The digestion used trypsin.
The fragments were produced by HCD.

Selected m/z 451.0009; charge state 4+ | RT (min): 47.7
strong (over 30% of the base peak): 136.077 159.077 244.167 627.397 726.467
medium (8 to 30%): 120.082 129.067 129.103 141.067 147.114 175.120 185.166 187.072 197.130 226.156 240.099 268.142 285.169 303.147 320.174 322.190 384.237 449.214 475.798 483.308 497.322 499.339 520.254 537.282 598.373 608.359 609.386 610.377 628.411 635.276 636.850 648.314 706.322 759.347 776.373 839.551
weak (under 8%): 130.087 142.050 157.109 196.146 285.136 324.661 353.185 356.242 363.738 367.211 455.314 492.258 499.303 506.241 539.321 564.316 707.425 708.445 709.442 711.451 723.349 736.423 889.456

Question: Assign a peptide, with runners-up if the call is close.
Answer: DAYREAQQLVQRVPK
Confidence in the match: firm

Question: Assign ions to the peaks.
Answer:
129.103 → y1-H2O+
130.087 → y1-NH3+
136.077 → immonium Y
147.114 → y1+
159.077 → a2+
187.072 → b2+
197.130 → VP internal
226.156 → y2-H2O+
244.167 → y2+
285.169 → QR internal
320.174 → YR internal
363.738 → y6++
384.237 → VQR internal
449.214 → YRE internal
475.798 → y8-NH3++
483.308 → VQRV internal
497.322 → LVQR internal
499.339 → y4+
506.241 → b4+
520.254 → AYRE internal
610.377 → y5-NH3+
627.397 → y5+
706.322 → b6+
709.442 → y6-NH3+
726.467 → y6+
839.551 → y7+

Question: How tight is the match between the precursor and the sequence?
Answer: The calculated value is m/z 450.9983, and the resulting error is +5.7 ppm.